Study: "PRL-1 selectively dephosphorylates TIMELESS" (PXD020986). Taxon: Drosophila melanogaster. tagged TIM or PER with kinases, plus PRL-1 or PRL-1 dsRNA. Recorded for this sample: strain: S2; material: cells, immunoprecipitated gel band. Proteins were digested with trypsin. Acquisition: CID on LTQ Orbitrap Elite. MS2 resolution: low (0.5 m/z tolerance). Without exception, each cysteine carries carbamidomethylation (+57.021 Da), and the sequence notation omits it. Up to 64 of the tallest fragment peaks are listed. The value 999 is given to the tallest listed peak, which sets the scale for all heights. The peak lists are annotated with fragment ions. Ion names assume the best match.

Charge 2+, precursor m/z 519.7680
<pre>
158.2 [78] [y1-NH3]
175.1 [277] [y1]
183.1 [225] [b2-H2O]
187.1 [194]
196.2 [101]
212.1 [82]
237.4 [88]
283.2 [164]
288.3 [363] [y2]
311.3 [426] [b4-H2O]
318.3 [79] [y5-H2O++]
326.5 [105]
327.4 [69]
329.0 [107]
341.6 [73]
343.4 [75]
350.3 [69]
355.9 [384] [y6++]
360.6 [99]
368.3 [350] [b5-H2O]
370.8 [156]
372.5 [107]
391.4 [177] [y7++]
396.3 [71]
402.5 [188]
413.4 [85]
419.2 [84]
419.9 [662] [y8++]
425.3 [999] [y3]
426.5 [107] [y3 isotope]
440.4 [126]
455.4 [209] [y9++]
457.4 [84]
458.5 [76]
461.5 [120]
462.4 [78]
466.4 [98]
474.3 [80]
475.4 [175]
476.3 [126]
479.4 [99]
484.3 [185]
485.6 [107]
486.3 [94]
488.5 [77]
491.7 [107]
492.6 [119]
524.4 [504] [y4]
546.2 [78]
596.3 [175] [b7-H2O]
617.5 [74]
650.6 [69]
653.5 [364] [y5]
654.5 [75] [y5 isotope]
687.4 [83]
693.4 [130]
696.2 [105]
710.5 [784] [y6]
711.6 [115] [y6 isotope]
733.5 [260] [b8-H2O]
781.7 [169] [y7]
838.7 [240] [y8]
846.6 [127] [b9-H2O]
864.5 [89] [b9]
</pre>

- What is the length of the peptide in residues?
  Residues: 10.

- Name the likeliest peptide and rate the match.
  EAGAGEVHIR, 99%

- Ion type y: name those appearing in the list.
  y1, y2, y3, y4, y5, y6, y7, y8 and y9.

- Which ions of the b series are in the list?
  b9.